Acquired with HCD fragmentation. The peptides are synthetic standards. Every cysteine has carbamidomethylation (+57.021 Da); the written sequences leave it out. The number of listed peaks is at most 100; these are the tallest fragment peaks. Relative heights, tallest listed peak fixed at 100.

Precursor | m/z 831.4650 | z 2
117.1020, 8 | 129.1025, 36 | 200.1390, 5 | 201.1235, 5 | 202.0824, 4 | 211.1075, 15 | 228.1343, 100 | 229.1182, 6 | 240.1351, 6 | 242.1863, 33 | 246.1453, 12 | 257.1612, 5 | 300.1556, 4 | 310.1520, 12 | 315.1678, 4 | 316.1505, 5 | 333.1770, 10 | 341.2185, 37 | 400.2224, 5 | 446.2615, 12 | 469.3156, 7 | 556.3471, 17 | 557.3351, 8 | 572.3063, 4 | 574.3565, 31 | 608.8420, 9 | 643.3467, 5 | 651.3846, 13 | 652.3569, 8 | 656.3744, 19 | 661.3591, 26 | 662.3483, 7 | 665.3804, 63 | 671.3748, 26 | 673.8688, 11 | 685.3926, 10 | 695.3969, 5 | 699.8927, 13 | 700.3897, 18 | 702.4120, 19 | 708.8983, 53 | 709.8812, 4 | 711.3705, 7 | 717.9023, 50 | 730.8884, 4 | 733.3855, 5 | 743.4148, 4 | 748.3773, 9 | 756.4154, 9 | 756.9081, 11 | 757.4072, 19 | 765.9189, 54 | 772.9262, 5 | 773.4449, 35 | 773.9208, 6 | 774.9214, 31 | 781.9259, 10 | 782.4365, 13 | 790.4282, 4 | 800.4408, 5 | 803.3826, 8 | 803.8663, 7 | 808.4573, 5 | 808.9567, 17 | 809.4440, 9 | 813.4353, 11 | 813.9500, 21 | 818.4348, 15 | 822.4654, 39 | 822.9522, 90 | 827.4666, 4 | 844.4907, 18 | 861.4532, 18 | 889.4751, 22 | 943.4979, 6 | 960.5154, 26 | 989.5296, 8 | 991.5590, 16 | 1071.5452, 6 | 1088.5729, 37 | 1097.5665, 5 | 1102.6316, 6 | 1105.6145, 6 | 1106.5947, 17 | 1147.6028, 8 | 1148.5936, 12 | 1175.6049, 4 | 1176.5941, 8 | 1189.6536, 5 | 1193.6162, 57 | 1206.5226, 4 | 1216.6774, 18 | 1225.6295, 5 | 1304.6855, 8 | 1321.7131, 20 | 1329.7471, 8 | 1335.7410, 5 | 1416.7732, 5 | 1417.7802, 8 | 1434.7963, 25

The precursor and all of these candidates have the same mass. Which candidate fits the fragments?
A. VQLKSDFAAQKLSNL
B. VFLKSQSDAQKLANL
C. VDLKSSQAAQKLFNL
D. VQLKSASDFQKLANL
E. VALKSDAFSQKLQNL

Candidate A, VQLKSDFAAQKLSNL. Matched b and y fragment ions: 31 for A, 5 for B, 5 for C, 15 for D and 6 for E.

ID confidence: very high, 99%
Interpreted peaks:
200.14: a2+
201.12: LS internal
202.08: SN internal
211.11: b2-NH3+
228.13: b2+
229.12: y2-NH3+
242.19: LK internal
246.15: y2+
257.16: QK internal
315.17: y3-H2O+
316.15: y3-NH3+
333.18: y3+
341.22: b3+
446.26: y4+
469.32: b4+
556.35: b5+
557.34: y5-NH3+
574.36: y5+
608.84: b11++
652.36: y12-H2O++
656.37: b12-H2O++
661.36: y12++
665.38: b12++
671.37: b6+
685.39: y6-NH3+
699.89: b13-H2O++
700.39: b13-NH3++
702.41: y6+
708.90: b13++
717.90: y13++
756.91: b14-H2O++
757.41: b14-NH3++
765.92: b14++
772.93: y14-H2O++
773.44: y7+
781.93: y14++
818.43: b7+
822.47: prec-H2O++
822.95: prec-NH3++
827.47: y8-NH3+
844.49: y8+
889.48: b8+
943.50: b9-NH3+
960.52: b9+
991.56: y9+
1071.55: b10-NH3+
1088.57: b10+
1106.59: y10+
1175.60: y11-H2O+
1176.59: y11-NH3+
1193.62: y11+
1216.68: b11+
1304.69: y12-NH3+
1321.71: y12+
1329.75: b12+
1416.77: b13+
1417.78: y13-NH3+
1434.80: y13+